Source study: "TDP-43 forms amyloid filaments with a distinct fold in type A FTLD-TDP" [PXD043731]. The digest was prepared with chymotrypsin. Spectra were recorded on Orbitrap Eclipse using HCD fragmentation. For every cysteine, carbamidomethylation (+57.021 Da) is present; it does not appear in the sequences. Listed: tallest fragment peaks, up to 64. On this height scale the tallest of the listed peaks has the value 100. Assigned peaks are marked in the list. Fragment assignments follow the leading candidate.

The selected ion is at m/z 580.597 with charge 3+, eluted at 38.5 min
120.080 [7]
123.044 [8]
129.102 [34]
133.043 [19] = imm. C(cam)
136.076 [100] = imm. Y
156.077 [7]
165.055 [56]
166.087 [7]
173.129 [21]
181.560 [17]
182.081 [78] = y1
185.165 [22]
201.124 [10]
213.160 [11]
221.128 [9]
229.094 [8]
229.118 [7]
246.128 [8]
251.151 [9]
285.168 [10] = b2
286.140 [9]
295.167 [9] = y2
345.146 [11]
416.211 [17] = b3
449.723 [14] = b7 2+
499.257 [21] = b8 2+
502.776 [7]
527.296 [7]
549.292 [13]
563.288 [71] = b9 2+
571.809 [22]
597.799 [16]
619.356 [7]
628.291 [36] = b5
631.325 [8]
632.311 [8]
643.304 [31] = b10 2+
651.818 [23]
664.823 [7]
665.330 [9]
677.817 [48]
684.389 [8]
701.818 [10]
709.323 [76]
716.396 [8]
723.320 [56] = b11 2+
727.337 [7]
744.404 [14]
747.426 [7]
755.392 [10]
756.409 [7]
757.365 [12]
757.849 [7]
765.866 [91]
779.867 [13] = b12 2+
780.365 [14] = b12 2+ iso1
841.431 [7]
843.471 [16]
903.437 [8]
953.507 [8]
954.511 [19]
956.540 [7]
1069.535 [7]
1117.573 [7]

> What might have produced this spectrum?
1. RQMPDNRVQCCLY | very high

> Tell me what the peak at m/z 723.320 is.
The ion at m/z 723.320 is b11 2+, corresponding to the first 11 residues (RQMPDNRVQCC), charge 2+.